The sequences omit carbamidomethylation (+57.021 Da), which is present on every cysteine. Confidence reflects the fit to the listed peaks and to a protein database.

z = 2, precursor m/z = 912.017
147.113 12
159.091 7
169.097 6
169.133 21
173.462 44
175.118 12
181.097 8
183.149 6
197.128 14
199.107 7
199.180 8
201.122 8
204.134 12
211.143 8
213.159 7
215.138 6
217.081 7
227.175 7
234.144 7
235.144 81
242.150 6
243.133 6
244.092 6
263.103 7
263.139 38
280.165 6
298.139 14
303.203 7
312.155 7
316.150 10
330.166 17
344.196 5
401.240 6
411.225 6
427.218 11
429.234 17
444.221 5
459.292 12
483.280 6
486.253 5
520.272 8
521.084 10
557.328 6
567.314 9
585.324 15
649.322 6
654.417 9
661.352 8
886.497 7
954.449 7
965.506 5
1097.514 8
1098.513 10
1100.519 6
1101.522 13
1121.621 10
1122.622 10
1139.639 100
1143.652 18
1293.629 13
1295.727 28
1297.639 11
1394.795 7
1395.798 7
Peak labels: 175.118 y1 +R, 444.221 y4 +GPD, 1139.639 y11, 1295.727 y13 +GV, 1394.795 y14 +V, 316.150 b3 +VSE, 429.234 b4 +L, 585.324 b6 +VG, 1121.621 y11-H2O, 1122.622 y11-NH3, 169.097 b2-H2O, 298.139 b3-H2O, 411.225 b4-H2O, 567.314 b6-H2O, 401.240 a4, 557.328 a6, 312.155 SEL-H2O internal, 330.166 SEL internal, 1395.798 y14 iso1
Proposed peptides: {"VSELVGVPLVTVSVGPDR": "90%"}
Elemental formula: C81H139N21O26 | Matched intensity: 36% | Backbone bonds with an ion: 7 of 17 | Residues whose order the peaks leave open: V1-E3, P8-V14, G15-D17

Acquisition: Mouse cecal microbial communities were incubated anaerobically in diluted medium with inulin, either unlabeled or uniformly 13C-labeled, to trace substrate assimilation into proteins by proteomic stable isotope probing. Samples were taken over a 24-hour time course (0–24 h) with biological replicates and analysed by label-free metaproteomics. The peptides result from digestion with trypsin. The measurements used Orbitrap Fusion as the mass spectrometer and HCD for fragmentation.